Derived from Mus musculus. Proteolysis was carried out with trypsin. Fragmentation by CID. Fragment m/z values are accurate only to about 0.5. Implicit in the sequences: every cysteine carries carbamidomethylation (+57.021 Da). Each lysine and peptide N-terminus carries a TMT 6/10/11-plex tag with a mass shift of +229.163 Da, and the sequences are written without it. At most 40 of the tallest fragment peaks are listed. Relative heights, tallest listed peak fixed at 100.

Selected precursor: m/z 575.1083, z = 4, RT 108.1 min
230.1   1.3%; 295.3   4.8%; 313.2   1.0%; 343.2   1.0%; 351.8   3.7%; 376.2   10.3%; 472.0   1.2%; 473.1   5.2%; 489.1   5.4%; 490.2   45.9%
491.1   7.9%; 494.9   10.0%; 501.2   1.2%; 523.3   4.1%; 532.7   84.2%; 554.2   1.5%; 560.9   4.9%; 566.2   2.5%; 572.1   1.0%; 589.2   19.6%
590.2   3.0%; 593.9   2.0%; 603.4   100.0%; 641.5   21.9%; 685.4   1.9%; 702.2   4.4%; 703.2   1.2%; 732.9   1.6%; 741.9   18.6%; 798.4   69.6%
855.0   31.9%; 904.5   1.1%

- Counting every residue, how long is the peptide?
  16 residues.

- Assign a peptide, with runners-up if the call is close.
  1. DNHLVHLPLTLILVNK: 99%

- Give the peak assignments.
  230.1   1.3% ?; 295.3   4.8% y3++; 313.2   1.0% ?; 343.2   1.0% ?; 351.8   3.7% y4++; 376.2   10.3% y1; 472.0   1.2% ?; 473.1   5.2% ?; 489.1   5.4% ?; 490.2   45.9% y2
491.1   7.9% y2 13C; 494.9   10.0% b11+++; 501.2   1.2% ?; 523.3   4.1% ?; 532.7   84.2% b12+++; 554.2   1.5% ?; 560.9   4.9% ?; 566.2   2.5% ?; 572.1   1.0% ?; 589.2   19.6% y3
590.2   3.0% y3 13C; 593.9   2.0% ?; 603.4   100.0% b14+++; 641.5   21.9% b15+++; 685.4   1.9% ?; 702.2   4.4% y4; 703.2   1.2% y4 13C; 732.9   1.6% ?; 741.9   18.6% b11++; 798.4   69.6% b12++
855.0   31.9% b13++; 904.5   1.1% ?